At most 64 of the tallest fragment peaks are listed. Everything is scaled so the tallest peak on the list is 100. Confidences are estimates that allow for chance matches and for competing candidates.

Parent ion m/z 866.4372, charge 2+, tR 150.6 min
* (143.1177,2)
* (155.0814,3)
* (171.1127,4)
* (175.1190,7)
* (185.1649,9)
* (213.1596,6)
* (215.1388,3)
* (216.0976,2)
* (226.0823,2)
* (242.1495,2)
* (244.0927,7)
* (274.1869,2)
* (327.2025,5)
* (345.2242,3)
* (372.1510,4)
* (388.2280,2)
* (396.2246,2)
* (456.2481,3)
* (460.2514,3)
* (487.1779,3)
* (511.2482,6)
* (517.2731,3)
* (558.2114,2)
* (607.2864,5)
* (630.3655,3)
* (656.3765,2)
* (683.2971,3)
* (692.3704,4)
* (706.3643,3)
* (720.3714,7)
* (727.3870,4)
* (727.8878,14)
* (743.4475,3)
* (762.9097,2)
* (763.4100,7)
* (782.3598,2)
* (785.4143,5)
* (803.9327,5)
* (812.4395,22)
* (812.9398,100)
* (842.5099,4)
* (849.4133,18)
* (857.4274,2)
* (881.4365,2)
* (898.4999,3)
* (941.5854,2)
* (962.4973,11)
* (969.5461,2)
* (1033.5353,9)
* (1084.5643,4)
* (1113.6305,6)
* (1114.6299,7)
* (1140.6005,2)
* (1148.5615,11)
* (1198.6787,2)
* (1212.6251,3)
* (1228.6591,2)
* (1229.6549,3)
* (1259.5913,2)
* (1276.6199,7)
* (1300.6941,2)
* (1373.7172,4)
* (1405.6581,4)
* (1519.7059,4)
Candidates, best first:
1. LVNEQDAIEVM[Oxidation]DALR (99%)
Molecular formula: C72H122N20O27S
Monoisotopic mass: 1730.8509 Da
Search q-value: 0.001
Observed mass: 1730.860 Da
Fragment ions: 175.1190 y1; 720.3714 y6; 849.4133 y7; 962.4973 y8; 1033.5353 y9; 517.2731 y9++; 1148.5615 y10; 1276.6199 y11; 1405.6581 y12; 1519.7059 y13; 213.1596 b2; 327.2025 b3; 456.2481 b4; 656.3765 y6-CH4SO; 785.4143 y7-CH4SO; 898.4999 y8-CH4SO; 969.5461 y9-CH4SO; 1084.5643 y10-CH4SO; 1212.6251 y11-CH4SO; 1259.5913 y11-NH3; 185.1649 a2; 857.4274 parent-H2O++; 372.1510 NEQ internal; 487.1779 NEQD internal

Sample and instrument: Proteins were proteolysed with trypsin. Fragmentation was carried out by HCD, with Q Exactive as the instrument.